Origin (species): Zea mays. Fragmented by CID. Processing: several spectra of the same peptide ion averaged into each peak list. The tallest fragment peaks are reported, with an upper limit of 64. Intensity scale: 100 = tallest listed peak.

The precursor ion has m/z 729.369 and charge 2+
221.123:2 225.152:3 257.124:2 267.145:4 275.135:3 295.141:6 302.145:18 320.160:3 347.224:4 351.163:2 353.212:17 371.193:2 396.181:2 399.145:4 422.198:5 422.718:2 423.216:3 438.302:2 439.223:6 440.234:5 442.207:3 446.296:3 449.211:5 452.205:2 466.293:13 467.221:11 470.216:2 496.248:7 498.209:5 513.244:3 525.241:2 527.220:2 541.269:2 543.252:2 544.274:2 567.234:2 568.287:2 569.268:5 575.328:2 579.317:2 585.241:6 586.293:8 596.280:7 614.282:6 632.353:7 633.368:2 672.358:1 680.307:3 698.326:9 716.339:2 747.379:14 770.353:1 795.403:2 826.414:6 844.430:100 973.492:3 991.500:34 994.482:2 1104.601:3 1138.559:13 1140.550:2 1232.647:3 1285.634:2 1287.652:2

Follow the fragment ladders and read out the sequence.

The precursor appears at m/z 729.369 with charge 2+; its neutral mass is 1456.723 Da.

y series, read from the C-terminus, beginning at water plus a proton (19.018):
y 347.224: +328.206 = unidentified residues
y 446.296: +99.072 = V
y 575.328: +129.032 = E
y 632.353: +57.025 = G
y 747.379: +115.026 = possibly D
y 844.430: +97.051 = P
y 991.500: +147.070 = F
y 1138.559: +147.059 = F
y 1285.634: +147.075 = F
Beyond the last y ion, up to the whole peptide (MH+): 172.10 = a mass that would fit A + T

b ions, from the N-terminus, starting at a proton (1.007):
b 320.160: +319.153 = a mass that would fit R + Y
b 467.221: +147.061 = F
b 614.282: +147.061 = F

The steps fix [gap 172.10]FFFP[gap 115.026]GEV[gap 328.206], where a mass stands for residues that they leave open.

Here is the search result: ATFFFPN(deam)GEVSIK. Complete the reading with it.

AT accounts for the 172.10 gap (calc. 172.085).
N(deam) accounts for the 115.026 gap (calc. 115.027).
SIK accounts for the 328.206 gap (calc. 328.211).
Total: 1456.724 Da calculated, 1456.723 Da from the precursor.

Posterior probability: 99%
Identified fragments:
internal-FF-CO	267.145
internal-FF	295.141
b3-H2O	302.145
b3	320.160
y3	347.224
internal-TFF	396.181
internal-PN(deam)GE	399.145
y8^2+	422.718
y8^2+ isotope	423.216
a4	439.223
internal-FFF	442.207
y4	446.296
b4-H2O	449.211
b4	467.221
y9^2+	496.248
internal-PN(deam)GEV	498.209
internal-TFFF	543.252
y5	575.328
internal-PN(deam)GEVS	585.241
a5	586.293
b5-H2O	596.280
b5	614.282
y6	632.353
y7	747.379
y8-H2O	826.414
y8	844.430
y9-H2O	973.492
y9	991.500
y10	1138.559
y11	1285.634